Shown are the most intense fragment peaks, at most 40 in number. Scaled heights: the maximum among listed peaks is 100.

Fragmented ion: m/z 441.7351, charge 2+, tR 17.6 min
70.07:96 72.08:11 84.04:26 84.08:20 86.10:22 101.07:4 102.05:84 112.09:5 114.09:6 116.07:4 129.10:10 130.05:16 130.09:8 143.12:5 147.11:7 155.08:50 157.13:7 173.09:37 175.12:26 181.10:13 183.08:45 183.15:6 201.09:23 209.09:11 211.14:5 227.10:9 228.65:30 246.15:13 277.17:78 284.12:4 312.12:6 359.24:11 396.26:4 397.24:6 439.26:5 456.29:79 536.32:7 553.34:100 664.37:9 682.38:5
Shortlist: {"EAEPPLAR": "very high, 99%"}
Modified residues: none
Precursor mass error: -5.7 ppm
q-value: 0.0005
Source protein: Uncharacterized protein (NITMOv2_1058, A0A0K2G9F8)
Residues: 164-171
Organism: Nitrospira moscoviensis
Precursor neutral mass: 881.456 Da
Residues the ladder does not order: E1-A2
Peak assignments: 553.34 -> y5, 70.07 -> immonium P, 102.05 -> a1, 456.29 -> y4, 277.17 -> y5++, 183.08 -> b2-H2O, 173.09 -> a2, 228.65 -> y4++, 175.12 -> y1, 84.04 -> immonium E-H2O, 201.09 -> b2, 86.10 -> immonium L/I, 246.15 -> y2, 359.24 -> y3, 209.09 -> internal EP-H2O, 664.37 -> y6-H2O, 227.10 -> internal EP, 536.32 -> y5-NH3, 183.15 -> internal PL-CO, 312.12 -> b3-H2O, 211.14 -> internal PL, 439.26 -> y4-NH3, 112.09 -> immonium R-NH3, 682.38 -> y6

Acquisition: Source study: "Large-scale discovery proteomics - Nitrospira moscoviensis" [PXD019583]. The sample was prepared from Nitrospira moscoviensis. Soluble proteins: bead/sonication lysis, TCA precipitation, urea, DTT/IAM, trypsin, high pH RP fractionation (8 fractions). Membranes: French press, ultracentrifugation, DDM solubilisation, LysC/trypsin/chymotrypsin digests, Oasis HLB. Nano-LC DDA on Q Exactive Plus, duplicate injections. Conditions of this sample: run type: fraction series; strain: M-1; genome: NZ_CP011801.1; material: cells; medium: NOB mineral salts medium with nitrite; setting: membrane bioreactor, steady state; extract: soluble protein fraction, high pH reversed-phase fractionated; fraction: high pH fraction 1. Protease: trypsin.